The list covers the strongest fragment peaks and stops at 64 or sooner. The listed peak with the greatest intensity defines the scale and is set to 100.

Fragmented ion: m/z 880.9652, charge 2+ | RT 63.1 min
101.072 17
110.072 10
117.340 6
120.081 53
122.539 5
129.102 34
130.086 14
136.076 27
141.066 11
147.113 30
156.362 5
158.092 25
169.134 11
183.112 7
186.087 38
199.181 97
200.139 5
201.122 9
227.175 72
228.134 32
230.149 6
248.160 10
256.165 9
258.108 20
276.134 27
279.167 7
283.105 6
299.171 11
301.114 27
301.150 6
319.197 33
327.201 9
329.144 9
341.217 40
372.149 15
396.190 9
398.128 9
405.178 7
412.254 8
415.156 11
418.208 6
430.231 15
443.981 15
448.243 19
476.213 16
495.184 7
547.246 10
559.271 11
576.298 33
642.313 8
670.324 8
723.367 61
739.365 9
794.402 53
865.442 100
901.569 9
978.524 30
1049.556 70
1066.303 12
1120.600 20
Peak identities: 147.11 = y1, 248.16 = y2, 319.20 = y3, 448.24 = y4, 576.30 = y5, 723.37 = y6, 794.40 = y7, 865.44 = y8, 978.52 = y9, 1049.56 = y10, 1120.60 = y11, 227.18 = b2, 341.22 = b3, 412.25 = b4, 129.10 = y1-H2O, 130.09 = y1-NH3, 230.15 = y2-H2O, 430.23 = y4-H2O, 559.27 = y5-NH3, 199.18 = a2, 158.09 = int. NA-CO, 186.09 = int. NA, 200.14 = int. LN-CO, 228.13 = int. LN, 256.17 = int. AAI, 258.11 = int. QE, 276.13 = int. FQ, 299.17 = int. LNA, 301.11 = int. AND, 327.20 = int. AAIA, 329.14 = int. QEA, 372.15 = int. ANDA, 405.18 = int. FQE, 415.16 = int. NAND, 418.21 = int. AAFQ, 476.21 = int. AFQE, 101.07 = immonium Q, 120.08 = immonium F
Hits:
- ILNANDAAIAAFQEATK: almost certain, 99%
Modified residues: none | Molecular formula: C77H125N21O26 | Cleavages seen: 14 of 16 | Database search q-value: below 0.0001 | Order not fixed by the main ion series: N5-D6

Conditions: The sample: material: cell pellet. Protease: trypsin. Source instrument: Q Exactive.